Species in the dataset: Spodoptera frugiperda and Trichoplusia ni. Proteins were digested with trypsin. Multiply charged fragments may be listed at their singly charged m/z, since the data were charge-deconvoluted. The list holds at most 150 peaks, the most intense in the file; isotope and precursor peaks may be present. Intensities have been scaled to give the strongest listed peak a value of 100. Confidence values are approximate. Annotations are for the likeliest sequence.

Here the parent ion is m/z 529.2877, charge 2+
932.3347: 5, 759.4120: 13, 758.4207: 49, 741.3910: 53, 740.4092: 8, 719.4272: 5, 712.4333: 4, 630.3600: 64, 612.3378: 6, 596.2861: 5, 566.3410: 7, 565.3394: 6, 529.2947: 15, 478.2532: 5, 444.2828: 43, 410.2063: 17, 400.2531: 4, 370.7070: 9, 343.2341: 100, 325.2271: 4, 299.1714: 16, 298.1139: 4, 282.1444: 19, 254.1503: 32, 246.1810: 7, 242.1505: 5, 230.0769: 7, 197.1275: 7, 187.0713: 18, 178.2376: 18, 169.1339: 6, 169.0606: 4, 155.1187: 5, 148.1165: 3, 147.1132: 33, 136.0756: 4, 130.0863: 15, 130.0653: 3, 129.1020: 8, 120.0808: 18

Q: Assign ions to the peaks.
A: 147.1132 -> y1 | 246.1810 -> y2 | 343.2341 -> y3 | 444.2828 -> y4 | 630.3600 -> y5 | 758.4207 -> y6 | 187.0713 -> b2 | 129.1020 -> y1-H2O | 130.0863 -> y1-NH3 | 740.4092 -> y6-H2O | 741.3910 -> y6-NH3 | 370.7070 -> y6-H2O²⁺ | 169.0606 -> b2-H2O | 282.1444 -> b3-H2O | 410.2063 -> b4-H2O | 596.2861 -> b5-H2O | 169.1339 -> int PV-CO | 197.1275 -> int PV | 242.1505 -> int IQ | 299.1714 -> int GIQ | 148.1165 -> y1+i

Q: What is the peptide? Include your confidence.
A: EGIQWTPVK [confident]

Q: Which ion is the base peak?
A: The m/z 343.2341 peak is y3, meaning the last 3 residues (PVK), charge 1+.

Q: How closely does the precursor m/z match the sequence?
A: Referenced to the computed m/z of 529.2875, the error is +0.4 ppm.